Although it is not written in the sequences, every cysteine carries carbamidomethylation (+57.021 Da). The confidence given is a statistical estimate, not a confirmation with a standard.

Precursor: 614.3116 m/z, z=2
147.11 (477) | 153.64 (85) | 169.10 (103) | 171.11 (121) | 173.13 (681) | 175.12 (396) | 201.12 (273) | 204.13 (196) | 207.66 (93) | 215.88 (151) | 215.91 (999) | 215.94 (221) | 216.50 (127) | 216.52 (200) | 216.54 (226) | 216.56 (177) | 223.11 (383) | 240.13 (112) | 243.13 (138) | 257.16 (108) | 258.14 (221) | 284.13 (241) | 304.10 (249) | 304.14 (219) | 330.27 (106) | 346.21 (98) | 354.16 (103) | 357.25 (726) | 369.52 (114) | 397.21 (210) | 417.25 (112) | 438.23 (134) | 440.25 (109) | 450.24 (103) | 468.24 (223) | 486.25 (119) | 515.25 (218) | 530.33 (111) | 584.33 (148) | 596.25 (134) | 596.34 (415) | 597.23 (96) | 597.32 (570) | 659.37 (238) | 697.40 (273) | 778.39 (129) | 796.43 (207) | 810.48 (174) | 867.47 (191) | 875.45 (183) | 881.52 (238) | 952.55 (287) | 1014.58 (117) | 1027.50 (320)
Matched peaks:
175.12  y1 +R
530.33  y4 +ELL
659.37  y5 +E
796.43  y6 +H
867.47  y7 +A
1027.50  y8 +C
201.12  b2 +TV
173.13  a2
Best hit: TVCAHEELLR
Conf.: 0.99
Modified residues: only the fixed ones
Molecular formula: C51H86N16O17S
Monoisotopic mass: 1226.6078 Da
Backbone bonds with an ion: 6 of 9
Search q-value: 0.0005
Source protein: Microfibril associated protein 2 (MFAP2, A0ABI0P6J0)
Species: Bos taurus

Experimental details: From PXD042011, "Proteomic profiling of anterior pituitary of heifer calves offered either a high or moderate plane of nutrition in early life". Material from Bos taurus was analysed. Proteolysis: trypsin. The mass spectrometer used was Q Exactive HF, with HCD as the fragmentation method.